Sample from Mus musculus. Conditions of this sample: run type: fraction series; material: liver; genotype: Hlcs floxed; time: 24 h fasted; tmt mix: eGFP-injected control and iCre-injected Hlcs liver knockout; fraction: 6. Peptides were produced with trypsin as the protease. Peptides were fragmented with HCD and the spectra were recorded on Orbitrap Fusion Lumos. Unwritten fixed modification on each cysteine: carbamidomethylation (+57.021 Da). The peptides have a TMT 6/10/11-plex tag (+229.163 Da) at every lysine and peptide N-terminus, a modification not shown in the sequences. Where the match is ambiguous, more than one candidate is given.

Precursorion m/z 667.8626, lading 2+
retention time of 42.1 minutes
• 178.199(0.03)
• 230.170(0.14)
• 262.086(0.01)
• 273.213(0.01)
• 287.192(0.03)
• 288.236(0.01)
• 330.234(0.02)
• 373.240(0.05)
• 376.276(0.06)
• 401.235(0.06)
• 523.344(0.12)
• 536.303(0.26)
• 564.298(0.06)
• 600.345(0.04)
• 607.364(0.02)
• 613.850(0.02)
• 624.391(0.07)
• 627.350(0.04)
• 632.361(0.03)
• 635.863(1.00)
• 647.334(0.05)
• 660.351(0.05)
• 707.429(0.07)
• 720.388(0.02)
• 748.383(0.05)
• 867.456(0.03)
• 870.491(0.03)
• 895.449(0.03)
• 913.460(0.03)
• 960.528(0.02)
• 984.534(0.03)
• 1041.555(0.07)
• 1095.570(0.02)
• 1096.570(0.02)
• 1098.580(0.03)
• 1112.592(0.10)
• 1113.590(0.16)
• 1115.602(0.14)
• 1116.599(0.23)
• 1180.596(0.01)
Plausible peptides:
1. GNYM[+15.9949]TFK | confident, 99%
PTMs: oxidation on M4 | Formula: C55[13C]8H97N11[15N]2O16S | Precursor error: +0.0 ppm | Matched intensity: 66% | Bond coverage: 6 of 6 | Observed mass: 1333.711 Da
Peak labels: 230.170 -> whole tag; 287.192 -> b1; 373.240 -> a2; 376.276 -> y1; 401.235 -> b2; 523.344 -> y2; 536.303 -> a3; 564.298 -> b3; 607.364 -> y3-NH3; 624.391 -> y3; 635.863 -> p-CH4SO^2; 647.334 -> b4-CH4SO; 707.429 -> y4-CH4SO; 748.383 -> b5-CH4SO; 870.491 -> y5-CH4SO; 895.449 -> b6-CH4SO; 984.534 -> y6-CH4SO